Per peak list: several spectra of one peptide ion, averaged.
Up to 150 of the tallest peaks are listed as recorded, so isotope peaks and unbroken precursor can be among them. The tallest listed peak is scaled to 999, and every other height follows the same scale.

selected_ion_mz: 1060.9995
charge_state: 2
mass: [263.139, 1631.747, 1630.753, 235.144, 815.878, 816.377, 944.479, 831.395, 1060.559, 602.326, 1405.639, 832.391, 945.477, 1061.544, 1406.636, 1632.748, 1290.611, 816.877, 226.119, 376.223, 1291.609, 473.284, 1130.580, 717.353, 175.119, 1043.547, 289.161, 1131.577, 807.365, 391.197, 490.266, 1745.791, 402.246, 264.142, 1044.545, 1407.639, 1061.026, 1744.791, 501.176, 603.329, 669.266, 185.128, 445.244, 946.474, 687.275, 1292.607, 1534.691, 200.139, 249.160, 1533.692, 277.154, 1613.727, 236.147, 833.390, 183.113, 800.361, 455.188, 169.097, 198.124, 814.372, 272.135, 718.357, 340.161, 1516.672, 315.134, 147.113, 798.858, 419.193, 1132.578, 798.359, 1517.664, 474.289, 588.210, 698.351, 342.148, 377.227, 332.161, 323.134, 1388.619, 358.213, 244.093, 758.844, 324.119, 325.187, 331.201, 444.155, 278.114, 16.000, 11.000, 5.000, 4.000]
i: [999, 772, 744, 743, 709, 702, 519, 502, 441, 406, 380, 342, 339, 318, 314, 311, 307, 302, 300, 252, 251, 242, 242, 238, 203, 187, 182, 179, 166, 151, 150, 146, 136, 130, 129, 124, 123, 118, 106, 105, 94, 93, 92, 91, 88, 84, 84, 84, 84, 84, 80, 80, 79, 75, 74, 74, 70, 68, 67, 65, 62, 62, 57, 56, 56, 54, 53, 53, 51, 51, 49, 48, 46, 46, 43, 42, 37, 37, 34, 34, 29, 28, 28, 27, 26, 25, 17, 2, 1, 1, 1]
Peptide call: VYLN[+0.9840]PQDC[+57.0215]SVINDEALNR
How sure: 0.99
Mods: deamidation on N4 and carbamidomethylation on C8; Elemental formula: C89H141N25O33S; Calculated mass: 2119.9844 Da; Matched intensity: 84%; Cleavages seen: 16 of 17; Source protein: Putative glucose-6-phosphate 1-epimerase (yeaD, P39173); Position in protein: 210-227; Species: Escherichia coli
Annotated peaks: 263.139 = b2; 1631.747 = y14 13C; 1630.753 = y14; 235.144 = a2; 815.878 = y14++; 816.377 = y14++ 13C; 944.479 = y8; 831.395 = b7; 602.326 = y5; 1405.639 = y12; 832.391 = b7 13C; 945.477 = y8 13C; 1406.636 = y12 13C; 1632.748 = y14 13C2; 1290.611 = b11; 816.877 = y14++ 13C2; 226.119 = int PQ; 376.223 = b3; 1291.609 = b11 13C; 473.284 = y4; 1130.580 = y10; 717.353 = y6; 175.119 = y1; 1043.547 = y9; 289.161 = y2; 1131.577 = y10 13C; 807.365 = y14-NH3++; 1745.791 = y15; 402.246 = y3; 264.142 = b2 13C; 1044.545 = y9 13C; 1407.639 = y12 13C2; 501.176 = int PQDC[+57.0215]; 603.329 = y5 13C; 185.128 = int AL; 946.474 = y8 13C2; 687.275 = int PQDC[+57.0215]SV; 1292.607 = b11 13C2; 1534.691 = y13 13C; 249.160 = int YL-CO; 1533.692 = y13; 277.154 = int YL; 1613.727 = y14-NH3; 236.147 = a2 13C; 833.390 = b7 13C2; 198.124 = int PQ-CO; 272.135 = y2-NH3; 718.357 = y6 13C; 1516.672 = y13-NH3; 1132.578 = y10 13C2; 1517.664 = y13-NH3 13C; 474.289 = y4 13C; 588.210 = int PQDC[+57.0215]S; 698.351 = b6-H2O; 377.227 = b3 13C; 1388.619 = y12-NH3; 358.213 = b3-H2O; 244.093 = int QD; 758.844 = y13-NH3++

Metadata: The analysed material came from Escherichia coli. Ions fragmented via HCD.